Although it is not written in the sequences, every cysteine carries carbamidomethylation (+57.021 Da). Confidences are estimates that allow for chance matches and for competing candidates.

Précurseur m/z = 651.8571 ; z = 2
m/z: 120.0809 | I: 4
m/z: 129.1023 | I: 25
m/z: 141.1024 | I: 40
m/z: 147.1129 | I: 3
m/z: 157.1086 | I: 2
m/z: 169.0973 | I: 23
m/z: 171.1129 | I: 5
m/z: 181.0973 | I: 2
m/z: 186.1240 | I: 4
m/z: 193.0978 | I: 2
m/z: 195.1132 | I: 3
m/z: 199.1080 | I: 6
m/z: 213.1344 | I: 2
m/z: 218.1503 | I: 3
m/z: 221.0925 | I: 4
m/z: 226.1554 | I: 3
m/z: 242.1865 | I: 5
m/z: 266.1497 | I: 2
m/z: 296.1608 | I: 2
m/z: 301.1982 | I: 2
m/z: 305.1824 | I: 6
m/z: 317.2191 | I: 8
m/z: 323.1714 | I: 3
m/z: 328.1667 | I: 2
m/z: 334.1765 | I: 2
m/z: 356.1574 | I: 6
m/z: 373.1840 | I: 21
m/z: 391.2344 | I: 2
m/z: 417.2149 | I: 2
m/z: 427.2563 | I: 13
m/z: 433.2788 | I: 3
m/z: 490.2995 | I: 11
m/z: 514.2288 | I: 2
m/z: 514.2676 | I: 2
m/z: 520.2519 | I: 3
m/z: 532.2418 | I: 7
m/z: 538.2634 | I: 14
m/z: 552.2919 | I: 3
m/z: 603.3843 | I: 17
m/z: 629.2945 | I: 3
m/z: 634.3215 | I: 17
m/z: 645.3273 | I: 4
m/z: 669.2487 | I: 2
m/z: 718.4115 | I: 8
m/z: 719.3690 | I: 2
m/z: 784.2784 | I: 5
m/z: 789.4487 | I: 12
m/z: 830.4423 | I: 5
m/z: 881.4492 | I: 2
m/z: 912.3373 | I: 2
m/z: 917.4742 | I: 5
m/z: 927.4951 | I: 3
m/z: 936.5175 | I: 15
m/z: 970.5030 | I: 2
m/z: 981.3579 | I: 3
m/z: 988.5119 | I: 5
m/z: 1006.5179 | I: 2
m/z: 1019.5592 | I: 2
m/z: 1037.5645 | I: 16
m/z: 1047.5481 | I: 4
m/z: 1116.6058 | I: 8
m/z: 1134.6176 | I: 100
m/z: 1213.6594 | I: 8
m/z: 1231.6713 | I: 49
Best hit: APPTFADLGKSAK
Confidence: 99%
Mods: none
Formula: C59H95N15O18
Calculated monoisotopic mass: 1301.6980 Da
Error: +1.3 ppm
Share of listed intensity explained: 72%
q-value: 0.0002
Protein's organism: Caenorhabditis elegans
Measured neutral mass: 1301.700 Da
Stretches of unproven order: none
Peaks accounted for: 120.0809 imm F; 129.1023 y_1-H2O; 141.1024 a_2; 147.1129 y_1; 169.0973 b_2; 171.1129 int. LG; 181.0973 int. PT-H2O; 186.1240 int. GK; 195.1132 int. PP; 199.1080 int. PT; 218.1503 y_2; 266.1497 b_3; 296.1608 int. PPT; 305.1824 y_3; 417.2149 int. PTFA; 433.2788 y_4; 490.2995 y_5; 514.2676 b_5; 532.2418 int. PTFAD; 603.3843 y_6; 629.2945 int. PPTFAD; 645.3273 int. PTFADL; 718.4115 y_7; 789.4487 y_8; 936.5175 y_9; 1019.5592 y_10-H2O; 1037.5645 y_10; 1116.6058 y_11-H2O; 1134.6176 y_11; 1213.6594 y_12-H2O; 1231.6713 y_12

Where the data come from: The analysed material came from Caenorhabditis elegans. For digestion, chymotrypsin was used.